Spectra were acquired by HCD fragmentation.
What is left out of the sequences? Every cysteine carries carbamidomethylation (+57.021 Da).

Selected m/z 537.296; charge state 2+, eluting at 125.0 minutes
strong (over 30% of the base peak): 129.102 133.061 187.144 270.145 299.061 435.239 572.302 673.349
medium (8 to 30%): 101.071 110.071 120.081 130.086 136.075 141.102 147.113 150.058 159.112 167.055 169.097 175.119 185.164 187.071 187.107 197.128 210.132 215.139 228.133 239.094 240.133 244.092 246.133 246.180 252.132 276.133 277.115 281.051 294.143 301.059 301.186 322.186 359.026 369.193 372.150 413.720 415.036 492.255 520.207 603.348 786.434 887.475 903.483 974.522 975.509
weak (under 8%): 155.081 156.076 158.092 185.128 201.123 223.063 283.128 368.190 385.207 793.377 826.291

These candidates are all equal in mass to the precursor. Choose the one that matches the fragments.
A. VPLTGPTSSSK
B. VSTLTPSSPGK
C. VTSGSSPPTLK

Result: B, VSTLTPSSPGK.

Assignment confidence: near certain, 99%
Explained peaks: y1-H2O (129.102), y1-NH3 (130.086), y1 (147.113), a2 (159.112), b2-H2O (169.097), b2 (187.107), b3-H2O (270.145), y3 (301.186), y8-NH3^2 (385.207), y9-H2O^2 (435.239), y6 (572.302), y7 (673.349), y8 (786.434), y9 (887.475), y10 (974.522)